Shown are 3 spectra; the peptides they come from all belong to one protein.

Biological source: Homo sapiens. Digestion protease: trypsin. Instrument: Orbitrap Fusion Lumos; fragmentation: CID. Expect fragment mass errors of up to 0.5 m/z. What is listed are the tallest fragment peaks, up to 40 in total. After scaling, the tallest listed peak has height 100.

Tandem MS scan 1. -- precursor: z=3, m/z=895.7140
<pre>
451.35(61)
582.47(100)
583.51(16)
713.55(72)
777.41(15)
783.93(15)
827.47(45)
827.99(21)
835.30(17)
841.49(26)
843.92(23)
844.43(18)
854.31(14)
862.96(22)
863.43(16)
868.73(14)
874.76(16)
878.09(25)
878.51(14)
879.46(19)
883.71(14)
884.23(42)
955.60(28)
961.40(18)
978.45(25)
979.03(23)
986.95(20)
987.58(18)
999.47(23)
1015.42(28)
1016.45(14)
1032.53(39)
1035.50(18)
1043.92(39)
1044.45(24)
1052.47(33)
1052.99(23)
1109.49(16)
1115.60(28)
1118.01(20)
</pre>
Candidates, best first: {"QHM[+15.9949]DSSTSAASSSNYC[+57.0215]NQMMK[+304.2071]": "confident"}
Marked peaks: y1 451.35; y2 582.47; y2 13C 583.51; y3 713.55; y10^2+ 783.93; y11^2+ 827.47; y4 841.49; y12^2+ 862.96; y5 955.60; b9 961.40; b18^2+ 986.95; b10 1032.53; b19^2+ 1052.47; y6 1115.60; b20^2+ 1118.01

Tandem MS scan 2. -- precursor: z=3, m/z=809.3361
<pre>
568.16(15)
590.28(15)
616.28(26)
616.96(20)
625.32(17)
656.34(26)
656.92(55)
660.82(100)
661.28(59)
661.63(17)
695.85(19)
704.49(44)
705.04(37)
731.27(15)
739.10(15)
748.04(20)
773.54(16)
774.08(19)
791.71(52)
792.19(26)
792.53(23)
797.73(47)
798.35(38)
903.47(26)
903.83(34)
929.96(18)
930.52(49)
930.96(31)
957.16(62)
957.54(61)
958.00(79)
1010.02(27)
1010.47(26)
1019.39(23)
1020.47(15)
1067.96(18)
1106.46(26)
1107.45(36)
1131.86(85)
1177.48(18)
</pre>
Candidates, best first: {"[+304.2071]-QHMDSSTSAASSSNYC[+57.0215]NQM[+15.9949]": "confident"}
Marked peaks: y4 568.16; b9^2+ 625.32; b10^2+ 660.82; b11^2+ 704.49; y5 731.27; b12-H2O^2+ 739.10; b12^2+ 748.04; b13^2+ 791.71; b5 903.47; b15^2+ 929.96; b16^2+ 1010.02; y8 1019.39; y8 13C 1020.47; y9 1106.46; y10 1177.48

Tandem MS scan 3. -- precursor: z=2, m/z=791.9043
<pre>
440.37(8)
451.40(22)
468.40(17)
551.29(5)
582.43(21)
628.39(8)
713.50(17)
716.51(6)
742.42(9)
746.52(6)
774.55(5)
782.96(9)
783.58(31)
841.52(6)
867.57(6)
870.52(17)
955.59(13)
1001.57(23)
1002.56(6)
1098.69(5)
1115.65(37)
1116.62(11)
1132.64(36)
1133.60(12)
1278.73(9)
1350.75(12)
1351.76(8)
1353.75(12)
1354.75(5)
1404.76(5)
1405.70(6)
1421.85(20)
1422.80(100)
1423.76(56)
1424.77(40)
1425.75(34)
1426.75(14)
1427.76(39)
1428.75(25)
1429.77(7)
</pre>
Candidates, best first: {"[+304.2071]-YC[+57.0215]NQMMK[+304.2071]": "confident"}
Marked peaks: a1 440.37; y1 451.40; b1 468.40; y2 582.43; b2 628.39; y3 713.50; b3 742.42; p-H2O^2+ 782.96; y4 841.52; b4 870.52; y5 955.59; b5 1001.57; b5 13C 1002.56; y6-NH3 1098.69; y6 1115.65; y6 13C 1116.62; b6 1132.64; b6 13C 1133.60

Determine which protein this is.
Ribonuclease pancreatic (RNASE1, P61823, Bos taurus).

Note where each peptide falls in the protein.
QHMDSSTSAASSSNYCNQM (37-55), QHMDSSTSAASSSNYCNQMMK (37-57), YCNQMMK (51-57).

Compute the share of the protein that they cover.
Together they cover 21 out of 150 residues (14%).